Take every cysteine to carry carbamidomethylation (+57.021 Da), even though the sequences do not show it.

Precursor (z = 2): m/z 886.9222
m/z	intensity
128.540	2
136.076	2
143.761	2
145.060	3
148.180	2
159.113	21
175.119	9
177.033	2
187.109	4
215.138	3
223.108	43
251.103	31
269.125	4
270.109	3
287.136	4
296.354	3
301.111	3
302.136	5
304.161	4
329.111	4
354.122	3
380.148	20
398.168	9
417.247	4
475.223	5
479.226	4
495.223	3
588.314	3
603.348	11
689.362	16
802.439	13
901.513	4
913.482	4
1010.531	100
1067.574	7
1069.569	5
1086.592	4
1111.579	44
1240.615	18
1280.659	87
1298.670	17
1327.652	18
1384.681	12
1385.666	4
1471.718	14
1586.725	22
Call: SVDSGSETPYFSVLER
Reliability: confident, 99%
Chemical formula: C77H117N19O29; Monoisotopic mass: 1771.8265 Da; Error: +1.9 ppm; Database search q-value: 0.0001; Taxon: Trichoplusia ni; Residues the ladder does not order: S1-V2, Y10-F11, S12-V13
Fragment matches:
| m/z | ion |
|---|---|
| 136.076 | immonium Y |
| 145.060 | internal SG |
| 159.113 | a2+ |
| 175.119 | y1+ |
| 187.109 | b2+ |
| 287.136 | y2-NH3+ |
| 302.136 | b3+ |
| 304.161 | y2+ |
| 417.247 | y3+ |
| 495.223 | internal PYFS |
| 603.348 | y5+ |
| 913.482 | y7+ |
| 1010.531 | y8+ |
| 1111.579 | y9+ |
| 1240.615 | y10+ |
| 1327.652 | y11+ |
| 1384.681 | y12+ |
| 1471.718 | y13+ |
| 1586.725 | y14+ |

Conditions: The study covers Spodoptera frugiperda and Trichoplusia ni. The sample: strain: High Five; material: cells; extract: tryptic peptides, high pH reversed-phase prefractionated; method: MaxQuant Andromeda peak list, HCD FTMS. Proteins were subjected to digestion with trypsin. The peak lists were processed by MaxQuant, which moves fragments of known charge to their 1+ m/z.